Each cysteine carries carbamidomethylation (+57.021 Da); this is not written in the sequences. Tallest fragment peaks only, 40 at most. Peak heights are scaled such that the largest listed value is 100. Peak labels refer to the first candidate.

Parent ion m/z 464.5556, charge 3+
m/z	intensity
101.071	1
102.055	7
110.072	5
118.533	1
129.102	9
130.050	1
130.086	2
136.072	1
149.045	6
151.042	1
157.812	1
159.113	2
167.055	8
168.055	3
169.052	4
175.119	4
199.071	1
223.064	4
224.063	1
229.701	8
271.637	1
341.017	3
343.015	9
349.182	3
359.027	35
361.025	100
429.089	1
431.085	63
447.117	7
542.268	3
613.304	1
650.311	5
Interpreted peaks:
ion	m/z
imm E	102.055
y6	650.311
y1	175.119
b4	542.268
y3	349.182
a1	101.071
b4^2	271.637
b5	613.304
Likeliest peptide: QREQAESVDSSR, probable
Formula: C53H90N20O24; Mass error: +0.9 ppm; Explained intensity: 8%; Cleavages seen: 5 of 11; Source protein: Zinc finger CCCH domain-containing protein 13 (Zc3h13, E9Q784); Location: 996-1007

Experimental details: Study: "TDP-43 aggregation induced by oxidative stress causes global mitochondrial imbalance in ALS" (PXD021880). Sample species: Mus musculus. Enzyme used for proteolysis: trypsin. Which instrument? Q Exactive HF. Multiply charged fragments may be listed at their singly charged m/z, since the data were charge-deconvoluted.